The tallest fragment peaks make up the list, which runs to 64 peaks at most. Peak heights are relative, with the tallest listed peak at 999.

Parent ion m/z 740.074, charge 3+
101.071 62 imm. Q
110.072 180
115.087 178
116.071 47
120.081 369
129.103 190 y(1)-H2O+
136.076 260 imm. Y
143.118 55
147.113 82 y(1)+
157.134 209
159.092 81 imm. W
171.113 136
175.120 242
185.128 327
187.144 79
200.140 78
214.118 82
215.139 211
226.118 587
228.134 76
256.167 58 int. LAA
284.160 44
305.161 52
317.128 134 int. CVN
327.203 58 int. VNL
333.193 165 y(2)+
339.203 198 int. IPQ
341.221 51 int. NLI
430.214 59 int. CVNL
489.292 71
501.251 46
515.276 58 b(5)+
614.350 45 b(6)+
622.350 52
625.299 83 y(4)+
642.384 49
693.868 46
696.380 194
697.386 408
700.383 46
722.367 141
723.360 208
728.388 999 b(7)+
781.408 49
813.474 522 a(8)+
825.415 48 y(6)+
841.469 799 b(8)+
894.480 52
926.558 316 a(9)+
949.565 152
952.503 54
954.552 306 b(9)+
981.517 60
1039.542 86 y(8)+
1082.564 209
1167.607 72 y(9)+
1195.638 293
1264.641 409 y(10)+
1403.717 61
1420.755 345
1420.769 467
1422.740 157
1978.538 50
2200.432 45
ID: RLAACVNLIPQITSIYEWK (prob. 99%)
PTMs: none
Elemental formula: C102H164N26O27S
Explained intensity: 45%
Bonds covered: 11 of 18
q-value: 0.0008
Protein's organism: Homo sapiens
Measured neutral mass: 2217.200 Da
Residues whose order the peaks leave open: R1-C5, I12-T13, S14-I15, Y16-E17

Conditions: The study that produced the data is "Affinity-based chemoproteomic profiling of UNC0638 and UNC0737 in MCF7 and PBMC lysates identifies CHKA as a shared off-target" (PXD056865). The sample originates from Homo sapiens. Sample conditions: strain: MCF7; material: whole cell lysate; extract: affinity pull-down on immobilised UNC0965 (biotinylated UNC0638). The protease used was trypsin. Acquisition was done on Q Exactive. Processing: isotope clusters collapsed and converted to charge 1; other peaks left as measured.